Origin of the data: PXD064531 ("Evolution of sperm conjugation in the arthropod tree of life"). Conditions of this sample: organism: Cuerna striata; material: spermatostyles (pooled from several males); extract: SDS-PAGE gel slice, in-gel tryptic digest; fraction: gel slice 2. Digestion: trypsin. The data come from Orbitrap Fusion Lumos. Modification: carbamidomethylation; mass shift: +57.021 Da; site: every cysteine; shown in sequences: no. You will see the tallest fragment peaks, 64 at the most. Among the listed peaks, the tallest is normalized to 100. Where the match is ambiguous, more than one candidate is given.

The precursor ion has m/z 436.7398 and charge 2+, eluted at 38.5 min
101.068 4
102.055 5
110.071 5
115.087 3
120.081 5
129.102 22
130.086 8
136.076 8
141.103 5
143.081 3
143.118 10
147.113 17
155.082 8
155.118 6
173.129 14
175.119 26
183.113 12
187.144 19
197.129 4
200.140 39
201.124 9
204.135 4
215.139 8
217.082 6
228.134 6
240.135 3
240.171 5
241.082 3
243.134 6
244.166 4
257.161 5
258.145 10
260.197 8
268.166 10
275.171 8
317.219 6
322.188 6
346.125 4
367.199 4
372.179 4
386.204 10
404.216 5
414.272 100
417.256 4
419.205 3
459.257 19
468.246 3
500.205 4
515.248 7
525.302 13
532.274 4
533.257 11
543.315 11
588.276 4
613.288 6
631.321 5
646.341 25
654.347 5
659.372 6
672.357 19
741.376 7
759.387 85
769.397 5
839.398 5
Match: ISEEPGLK 0.99
Mods: none | Molecular formula: C38H65N9O14 | Calculated mass: 871.4651 Da | Share of listed intensity explained: 53% | Backbone bonds with an ion: 7 of 7 | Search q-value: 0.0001 | From protein: Uncharacterized protein (g.24034, A0A1B6ETI4) | Location: 270-277 | Neutral mass: 871.465 Da | Order not shown by the fragments: none
Explained peaks: immonium E (102.055) | y_1-18 (129.102) | y_1-17 (130.086) | y_1 (147.113) | int PG (155.082) | a_2 (173.129) | b_2-18 (183.113) | b_2 (201.124) | int SE (217.082) | y_2 (260.197) | int PGL (268.166) | y_3 (317.219) | int SEE (346.125) | y_4 (414.272) | y_5-18 (525.302) | y_5 (543.315) | b_6 (613.288) | y_6-18 (654.347) | y_6 (672.357) | y_7-18 (741.376) | y_7 (759.387)